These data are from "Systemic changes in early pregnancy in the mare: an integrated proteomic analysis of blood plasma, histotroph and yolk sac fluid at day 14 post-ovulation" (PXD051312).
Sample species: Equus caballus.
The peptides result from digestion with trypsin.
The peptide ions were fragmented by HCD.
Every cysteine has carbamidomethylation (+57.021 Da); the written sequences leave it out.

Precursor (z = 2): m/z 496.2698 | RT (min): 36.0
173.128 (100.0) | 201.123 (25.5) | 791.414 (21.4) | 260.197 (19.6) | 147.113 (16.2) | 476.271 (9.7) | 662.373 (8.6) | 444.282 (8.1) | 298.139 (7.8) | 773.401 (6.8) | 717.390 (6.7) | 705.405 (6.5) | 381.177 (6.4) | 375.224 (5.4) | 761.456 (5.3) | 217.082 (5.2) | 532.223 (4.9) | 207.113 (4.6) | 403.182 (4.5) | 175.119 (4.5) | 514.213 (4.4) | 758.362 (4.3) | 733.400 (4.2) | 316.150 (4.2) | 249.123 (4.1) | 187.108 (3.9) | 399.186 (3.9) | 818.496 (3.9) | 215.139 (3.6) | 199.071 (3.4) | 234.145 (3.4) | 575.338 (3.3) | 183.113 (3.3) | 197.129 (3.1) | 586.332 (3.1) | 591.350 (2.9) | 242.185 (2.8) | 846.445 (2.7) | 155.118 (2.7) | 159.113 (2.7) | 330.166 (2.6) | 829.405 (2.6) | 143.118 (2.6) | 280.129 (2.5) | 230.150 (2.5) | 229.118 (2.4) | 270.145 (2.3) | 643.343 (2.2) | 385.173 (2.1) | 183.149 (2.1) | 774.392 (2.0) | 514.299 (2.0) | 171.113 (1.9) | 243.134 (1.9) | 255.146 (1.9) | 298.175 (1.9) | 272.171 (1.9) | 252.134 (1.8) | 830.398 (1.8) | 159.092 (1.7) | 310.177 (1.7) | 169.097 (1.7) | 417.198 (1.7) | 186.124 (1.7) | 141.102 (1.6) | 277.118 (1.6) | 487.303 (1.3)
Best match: TVESVTDIK 0.99
Taxon: Equus caballus
Residues the ladder does not order: T1-V2
Matched peaks: {"147.113": "y1", "159.113": "int SV-CO", "169.097": "int SV-H2O", "173.128": "a2", "183.113": "b2-H2O", "187.108": "int SV", "199.071": "int ES-H2O", "201.123": "b2", "217.082": "int ES", "229.118": "int VE", "242.185": "y2-H2O", "260.197": "y2", "298.139": "int VES-H2O", "316.150": "int VES", "330.166": "b3", "375.224": "y3", "399.186": "b4-H2O", "403.182": "int SVTD", "417.198": "b4", "476.271": "y4", "575.338": "y5", "662.373": "y6", "773.401": "y7-H2O", "774.392": "y7-NH3", "791.414": "y7"}